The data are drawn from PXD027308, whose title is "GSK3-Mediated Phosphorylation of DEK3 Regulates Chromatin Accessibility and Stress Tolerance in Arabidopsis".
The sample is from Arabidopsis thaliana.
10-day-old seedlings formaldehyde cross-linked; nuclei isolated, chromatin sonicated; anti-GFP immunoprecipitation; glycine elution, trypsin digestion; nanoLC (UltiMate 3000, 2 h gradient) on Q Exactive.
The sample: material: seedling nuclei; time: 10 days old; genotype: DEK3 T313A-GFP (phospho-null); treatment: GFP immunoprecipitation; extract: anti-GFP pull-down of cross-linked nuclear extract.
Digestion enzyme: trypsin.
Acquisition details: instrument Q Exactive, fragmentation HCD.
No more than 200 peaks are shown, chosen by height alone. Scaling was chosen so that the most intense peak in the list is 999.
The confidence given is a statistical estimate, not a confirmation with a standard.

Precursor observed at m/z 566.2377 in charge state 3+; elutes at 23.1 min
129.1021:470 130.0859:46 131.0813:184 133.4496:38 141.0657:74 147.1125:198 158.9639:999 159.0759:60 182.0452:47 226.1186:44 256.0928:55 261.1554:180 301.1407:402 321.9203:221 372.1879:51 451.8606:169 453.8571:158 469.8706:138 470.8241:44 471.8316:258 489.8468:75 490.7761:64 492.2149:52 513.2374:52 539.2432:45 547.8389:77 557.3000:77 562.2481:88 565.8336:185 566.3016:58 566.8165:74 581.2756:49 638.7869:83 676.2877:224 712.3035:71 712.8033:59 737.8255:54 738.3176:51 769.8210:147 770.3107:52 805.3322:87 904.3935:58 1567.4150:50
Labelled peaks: y1-H2O (129.10) | y1-NH3 (130.09) | y2++ (131.08) | b2-H2O (141.07) | y1 (147.11) | b2 (159.08) | b3-H2O (256.09) | y2 (261.16) | y3-H2O (372.19) | y5 (562.25) | y10++ (581.28) | y11++ (638.79) | y6 (676.29) | y12++ (712.30) | y12++ 13C (712.80) | y13++ (769.82) | y7 (805.33) | y8 (904.39)
Likeliest peptide: GTDM[+15.9949]DEKVENGDENK
Confidence: 99%
PTMs: oxidation on M4
Mass error: +1.1 ppm
Matched intensity: 39%
Observed mass: 1695.691 Da
Order taken from the database: G1-T2, E6-K7, G11-E13